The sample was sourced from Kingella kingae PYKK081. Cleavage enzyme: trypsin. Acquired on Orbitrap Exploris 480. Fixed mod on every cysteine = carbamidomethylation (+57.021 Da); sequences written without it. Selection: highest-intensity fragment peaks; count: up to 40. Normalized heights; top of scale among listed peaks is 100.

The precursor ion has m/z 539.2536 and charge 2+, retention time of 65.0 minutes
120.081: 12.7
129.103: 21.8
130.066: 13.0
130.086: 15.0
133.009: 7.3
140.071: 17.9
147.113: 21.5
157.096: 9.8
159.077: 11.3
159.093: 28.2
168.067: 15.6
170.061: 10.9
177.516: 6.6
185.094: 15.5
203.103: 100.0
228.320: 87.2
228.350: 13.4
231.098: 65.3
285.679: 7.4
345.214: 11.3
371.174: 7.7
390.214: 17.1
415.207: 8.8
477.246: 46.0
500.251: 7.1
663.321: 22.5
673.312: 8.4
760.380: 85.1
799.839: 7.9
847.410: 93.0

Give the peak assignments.
147.113 = y1 | 390.214 = y3 | 477.246 = y4 | 663.321 = y5 | 760.380 = y6 | 847.410 = y7 | 231.098 = b2 | 129.103 = y1-H2O | 130.086 = y1-NH3 | 415.207 = y7-H2O^2+ | 203.103 = a2 | 157.096 = int. SP-CO | 185.094 = int. SP | 371.174 = int. SPW | 159.093 = Imm-W

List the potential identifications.
- TESPWSGWK | 99%